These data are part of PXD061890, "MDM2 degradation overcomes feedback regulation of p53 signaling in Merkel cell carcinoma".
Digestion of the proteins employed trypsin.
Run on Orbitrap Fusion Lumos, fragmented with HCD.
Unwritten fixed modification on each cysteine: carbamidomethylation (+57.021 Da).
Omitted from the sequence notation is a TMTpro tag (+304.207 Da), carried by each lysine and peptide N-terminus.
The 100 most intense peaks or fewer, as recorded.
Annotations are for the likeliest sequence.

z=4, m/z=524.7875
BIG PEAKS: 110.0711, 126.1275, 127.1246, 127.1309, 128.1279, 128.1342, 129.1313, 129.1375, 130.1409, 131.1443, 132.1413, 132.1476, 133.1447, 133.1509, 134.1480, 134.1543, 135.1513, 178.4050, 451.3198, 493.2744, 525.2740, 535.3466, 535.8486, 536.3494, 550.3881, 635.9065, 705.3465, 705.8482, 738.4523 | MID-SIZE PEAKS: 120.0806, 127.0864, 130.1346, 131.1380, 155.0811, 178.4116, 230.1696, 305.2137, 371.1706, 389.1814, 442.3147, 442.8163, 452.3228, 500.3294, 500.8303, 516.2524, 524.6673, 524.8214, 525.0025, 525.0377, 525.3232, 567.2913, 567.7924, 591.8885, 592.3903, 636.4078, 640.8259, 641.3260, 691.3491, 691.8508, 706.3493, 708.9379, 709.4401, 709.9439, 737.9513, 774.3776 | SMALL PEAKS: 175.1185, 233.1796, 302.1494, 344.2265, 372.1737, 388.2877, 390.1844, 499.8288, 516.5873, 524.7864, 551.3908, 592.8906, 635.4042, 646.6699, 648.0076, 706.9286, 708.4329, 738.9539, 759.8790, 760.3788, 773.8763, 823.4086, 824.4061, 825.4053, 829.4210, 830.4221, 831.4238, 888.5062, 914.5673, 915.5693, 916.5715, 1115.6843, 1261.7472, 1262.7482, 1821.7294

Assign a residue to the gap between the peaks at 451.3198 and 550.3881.
Between the peaks lies a gap of 99.0683, matching valine (V), for which the residue mass is 99.0684.

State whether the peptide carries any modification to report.
No reportable modification.

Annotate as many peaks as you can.
451.3198 [y1], 550.3881 [y2], 344.2265 [y3++], 567.2913 [b7++], 640.8259 [b8++], 705.3465 [b9++], 773.8763 [b10++], 516.2524 [b10+++], 823.4086 [b11++], 524.7864 [p++++], 110.0711 [immonium H], 120.0806 [immonium F], 305.2137 [tag ion], 126.1275 [reporter], 127.1246 [reporter], 127.1309 [reporter], 128.1279 [reporter], 128.1342 [reporter], 129.1313 [reporter], 129.1375 [reporter], 130.1346 [reporter], 130.1409 [reporter], 131.1380 [reporter], 131.1443 [reporter], 132.1413 [reporter], 132.1476 [reporter], 133.1447 [reporter], 133.1509 [reporter], 134.1480 [reporter], 134.1543 [reporter], 135.1513 [reporter], 452.3228 [y1 iso1], 516.5873 [b10+++ iso1], 525.0377 [p++++ iso1], 551.3908 [y2 iso1], 567.7924 [b7++ iso1], 641.3260 [b8++ iso1], 705.8482 [b9++ iso1], 706.3493 [b9++ iso2], 774.3776 [b10++ iso1]

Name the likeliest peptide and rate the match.
* AELDREDFEHVK, 99%

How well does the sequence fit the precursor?
Calculation gives m/z 524.7872, hence an error of +0.7 ppm.